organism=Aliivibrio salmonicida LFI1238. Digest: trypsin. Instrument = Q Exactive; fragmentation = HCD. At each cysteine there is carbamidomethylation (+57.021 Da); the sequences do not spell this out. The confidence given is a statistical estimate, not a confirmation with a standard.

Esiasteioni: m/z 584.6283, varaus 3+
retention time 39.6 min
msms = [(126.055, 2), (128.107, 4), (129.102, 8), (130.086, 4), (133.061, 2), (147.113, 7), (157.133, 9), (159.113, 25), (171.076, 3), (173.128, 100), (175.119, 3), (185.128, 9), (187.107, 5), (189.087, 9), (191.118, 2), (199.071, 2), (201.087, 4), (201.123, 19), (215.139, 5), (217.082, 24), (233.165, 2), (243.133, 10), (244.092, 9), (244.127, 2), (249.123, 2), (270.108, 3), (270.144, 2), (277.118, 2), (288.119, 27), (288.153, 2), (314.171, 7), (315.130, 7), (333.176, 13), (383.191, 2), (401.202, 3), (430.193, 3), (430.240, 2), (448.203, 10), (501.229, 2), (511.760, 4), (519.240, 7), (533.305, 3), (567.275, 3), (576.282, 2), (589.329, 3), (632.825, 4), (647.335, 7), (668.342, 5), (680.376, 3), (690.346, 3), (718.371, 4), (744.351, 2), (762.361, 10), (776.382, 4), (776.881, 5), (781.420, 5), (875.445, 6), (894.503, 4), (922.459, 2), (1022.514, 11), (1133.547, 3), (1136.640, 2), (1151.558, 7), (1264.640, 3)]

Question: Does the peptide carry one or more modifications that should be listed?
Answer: No, there is none to report.

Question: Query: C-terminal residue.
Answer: Lysine, symbol K.

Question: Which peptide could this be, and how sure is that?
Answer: SLSEALEFIDKADGEK
Estimated probability: 99%

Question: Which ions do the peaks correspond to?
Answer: 129.102 y1-H2O | 130.086 y1-NH3 | 147.113 y1 | 157.133 AL-CO internal | 173.128 a2 | 185.128 AL internal | 189.087 SE-CO internal | 199.071 SE-H2O internal | 201.087 EA internal | 201.123 b2 | 215.139 LE-CO internal | 217.082 SE internal | 243.133 LE internal | 244.092 ADG internal | 244.127 DK internal | 249.123 EF-CO internal | 270.108 SEA-H2O internal | 270.144 b3-H2O | 277.118 EF internal | 288.119 SEA internal | 288.153 b3 | 314.171 EAL internal | 333.176 y3 | 401.202 LSEA internal | 430.193 y4-H2O | 448.203 y4 | 501.229 y5-H2O | 511.760 y9 2+ | 519.240 y5 | 567.275 y10-H2O 2+ | 576.282 y10 2+ | 632.825 y11 2+ | 647.335 y6 | 668.342 y12 2+ | 744.351 y7-H2O | 762.361 y7 | 776.382 y14 2+ | 776.881 y14 2+ iso1 | 875.445 y8 | 1022.514 y9 | 1133.547 y10-H2O | 1151.558 y10 | 1264.640 y11

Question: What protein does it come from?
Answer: Methyl-accepting chemotaxis protein (VSAL_II0170, B6EQF2), residues 140 to 155.

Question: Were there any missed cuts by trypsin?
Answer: Yes, 1: after K11.